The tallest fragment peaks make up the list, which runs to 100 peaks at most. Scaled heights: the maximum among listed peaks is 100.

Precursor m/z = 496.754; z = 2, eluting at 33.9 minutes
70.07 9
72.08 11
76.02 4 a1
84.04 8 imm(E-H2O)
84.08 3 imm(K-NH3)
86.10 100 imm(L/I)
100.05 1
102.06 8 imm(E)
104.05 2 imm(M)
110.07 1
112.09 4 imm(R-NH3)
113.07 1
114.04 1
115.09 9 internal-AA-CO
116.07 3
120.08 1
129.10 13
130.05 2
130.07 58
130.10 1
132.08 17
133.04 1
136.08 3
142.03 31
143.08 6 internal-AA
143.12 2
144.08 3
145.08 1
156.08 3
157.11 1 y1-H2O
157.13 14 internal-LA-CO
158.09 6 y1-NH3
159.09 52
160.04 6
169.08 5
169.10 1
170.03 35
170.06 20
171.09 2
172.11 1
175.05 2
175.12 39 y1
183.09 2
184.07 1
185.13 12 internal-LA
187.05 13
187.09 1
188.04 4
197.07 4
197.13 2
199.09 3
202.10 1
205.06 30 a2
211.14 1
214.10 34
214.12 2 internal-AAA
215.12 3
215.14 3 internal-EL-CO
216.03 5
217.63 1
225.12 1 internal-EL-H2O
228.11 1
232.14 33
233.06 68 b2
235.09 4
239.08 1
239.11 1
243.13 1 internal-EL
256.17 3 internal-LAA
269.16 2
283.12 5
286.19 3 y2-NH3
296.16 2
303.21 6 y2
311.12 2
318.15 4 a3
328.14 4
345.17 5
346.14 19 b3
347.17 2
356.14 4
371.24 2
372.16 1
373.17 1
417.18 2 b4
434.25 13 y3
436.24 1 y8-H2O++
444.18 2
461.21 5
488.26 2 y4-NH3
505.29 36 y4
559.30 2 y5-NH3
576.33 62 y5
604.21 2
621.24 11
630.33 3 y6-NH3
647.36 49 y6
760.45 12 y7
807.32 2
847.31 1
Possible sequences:
1. CELAAAMKR | very strong, 99%
PTMs: none
Elemental formula: C40H73N13O12S2
Intensity explained: 54%
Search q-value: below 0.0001

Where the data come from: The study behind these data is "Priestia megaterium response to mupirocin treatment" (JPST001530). The sample comes from Priestia megaterium NBRC 15308 = ATCC 14581. Conditions of this sample: strain: NBRC 15308 (ATCC 14581). Digestion protease: trypsin. Instrument used: Q Exactive.